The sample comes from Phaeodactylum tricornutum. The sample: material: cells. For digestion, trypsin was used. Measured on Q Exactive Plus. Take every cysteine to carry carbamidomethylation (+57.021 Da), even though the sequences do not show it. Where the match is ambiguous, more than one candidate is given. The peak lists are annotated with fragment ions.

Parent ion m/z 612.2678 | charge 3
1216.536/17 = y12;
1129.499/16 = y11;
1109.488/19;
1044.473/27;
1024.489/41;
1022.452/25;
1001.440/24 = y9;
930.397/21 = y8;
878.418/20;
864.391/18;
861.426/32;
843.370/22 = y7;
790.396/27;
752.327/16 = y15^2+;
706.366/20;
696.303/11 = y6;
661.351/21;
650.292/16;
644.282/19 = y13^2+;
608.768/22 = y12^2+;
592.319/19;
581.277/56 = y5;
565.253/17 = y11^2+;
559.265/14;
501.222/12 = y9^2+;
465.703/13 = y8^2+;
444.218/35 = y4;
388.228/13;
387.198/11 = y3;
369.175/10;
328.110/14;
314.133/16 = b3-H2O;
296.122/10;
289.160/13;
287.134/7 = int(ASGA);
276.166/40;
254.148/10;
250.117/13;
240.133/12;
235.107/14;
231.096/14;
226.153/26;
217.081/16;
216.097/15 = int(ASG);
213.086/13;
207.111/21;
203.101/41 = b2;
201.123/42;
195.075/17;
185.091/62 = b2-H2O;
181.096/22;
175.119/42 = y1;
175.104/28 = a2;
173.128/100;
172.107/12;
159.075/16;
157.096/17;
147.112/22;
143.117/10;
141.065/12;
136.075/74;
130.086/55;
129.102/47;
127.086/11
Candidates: {"TTETDASGAASFDHGPDR": 0.99}
PTMs: none
Formula: C74H111N23O32
Error: +2.7 ppm
Backbone bonds with an ion: 13 of 17
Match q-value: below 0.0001
Protein's organism: Phaeodactylum tricornutum
Residues whose order the peaks leave open: T4-D5, G8-A9, P16-D17